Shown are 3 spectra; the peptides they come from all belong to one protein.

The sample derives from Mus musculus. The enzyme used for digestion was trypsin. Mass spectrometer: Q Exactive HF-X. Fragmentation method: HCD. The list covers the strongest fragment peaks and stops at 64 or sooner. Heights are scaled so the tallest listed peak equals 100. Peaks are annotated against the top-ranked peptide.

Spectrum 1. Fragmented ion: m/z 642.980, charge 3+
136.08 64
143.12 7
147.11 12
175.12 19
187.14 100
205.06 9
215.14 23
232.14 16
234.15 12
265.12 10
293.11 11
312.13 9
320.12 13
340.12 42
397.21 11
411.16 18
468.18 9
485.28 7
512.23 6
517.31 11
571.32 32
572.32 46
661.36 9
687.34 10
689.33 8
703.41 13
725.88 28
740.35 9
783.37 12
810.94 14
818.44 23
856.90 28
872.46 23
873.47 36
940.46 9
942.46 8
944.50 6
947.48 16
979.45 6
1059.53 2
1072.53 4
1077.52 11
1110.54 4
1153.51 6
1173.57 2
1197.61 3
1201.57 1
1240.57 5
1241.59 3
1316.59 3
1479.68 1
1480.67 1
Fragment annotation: imm. Y (136.08) | y1+ (147.11) | a2+ (187.14) | b2+ (215.14) | y2+ (234.15) | y3+ (397.21) | y4+ (512.23) | b6+ (687.34) | y11++ (689.33) | y6+ (740.35) | y13++ (783.37) | y14++ (856.90) | y8+ (940.46) | y9+ (1077.52) | y10+ (1240.57)
Candidate sequences:
1. TLFSTHYHSLVEDYSK: confident

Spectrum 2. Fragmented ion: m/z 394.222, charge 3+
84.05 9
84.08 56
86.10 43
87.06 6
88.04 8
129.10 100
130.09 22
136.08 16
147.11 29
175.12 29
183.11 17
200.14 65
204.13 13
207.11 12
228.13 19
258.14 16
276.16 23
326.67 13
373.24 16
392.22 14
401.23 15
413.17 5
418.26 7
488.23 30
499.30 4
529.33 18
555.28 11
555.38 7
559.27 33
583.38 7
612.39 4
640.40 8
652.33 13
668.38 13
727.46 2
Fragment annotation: imm. K-NH3 (84.08) | imm. L/I (86.10) | y1-H2O+ (129.10) | y1-NH3+ (130.09) | imm. Y (136.08) | y1+ (147.11) | y6++ (326.67) | a3+ (373.24) | y4+ (392.22) | b3+ (401.23) | b4+ (529.33) | y5+ (555.28) | y6+ (652.33)
Candidate sequences:
1. RMLKPYTGSK: confident

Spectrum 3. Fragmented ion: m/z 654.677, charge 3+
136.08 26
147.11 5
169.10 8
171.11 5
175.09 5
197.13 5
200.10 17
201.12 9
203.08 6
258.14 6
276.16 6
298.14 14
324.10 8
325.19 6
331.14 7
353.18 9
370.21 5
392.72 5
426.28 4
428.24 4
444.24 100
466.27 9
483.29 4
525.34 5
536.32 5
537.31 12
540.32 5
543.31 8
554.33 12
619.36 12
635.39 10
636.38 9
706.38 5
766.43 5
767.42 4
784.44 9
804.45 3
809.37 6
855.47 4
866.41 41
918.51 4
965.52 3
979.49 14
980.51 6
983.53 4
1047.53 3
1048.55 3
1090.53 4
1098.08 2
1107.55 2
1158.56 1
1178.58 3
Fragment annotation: imm. Y (136.08) | y1+ (147.11) | internal PA (169.10) | internal GL (171.11) | internal MA-CO (175.09) | internal VP (197.13) | b2+ (200.10) | internal MA (203.08) | y2-H2O+ (258.14) | y2+ (276.16) | internal PAE (298.14) | internal GCY (324.10) | internal MAQ (331.14) | b4-NH3+ (353.18) | b4+ (370.21) | y4+ (444.24) | b5-NH3+ (466.27) | b5+ (483.29) | b6-H2O+ (536.32) | b6-NH3+ (537.31) | y5+ (543.31) | b6+ (554.33) | b7-H2O+ (635.39) | b7-NH3+ (636.38) | y6+ (706.38) | b8-H2O+ (766.43) | b8-NH3+ (767.42) | b8+ (784.44) | b9+ (855.47) | y8+ (866.41) | b10-H2O+ (965.52) | y9+ (979.49) | b10+ (983.53) | y10-NH3+ (1090.53) | y10+ (1107.55) | y11+ (1178.58)
Candidate sequences:
1. QAGLLAVMAQLGCYVPAEK: confident

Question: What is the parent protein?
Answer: DNA mismatch repair protein Msh6 (Msh6, P54276).

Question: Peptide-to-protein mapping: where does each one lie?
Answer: RMLKPYTGSK (146-155), QAGLLAVMAQLGCYVPAEK (1144-1162), TLFSTHYHSLVEDYSK (1241-1256).

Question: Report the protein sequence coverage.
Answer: The sequence coverage is 45 of 1358 residues, equal to 3%.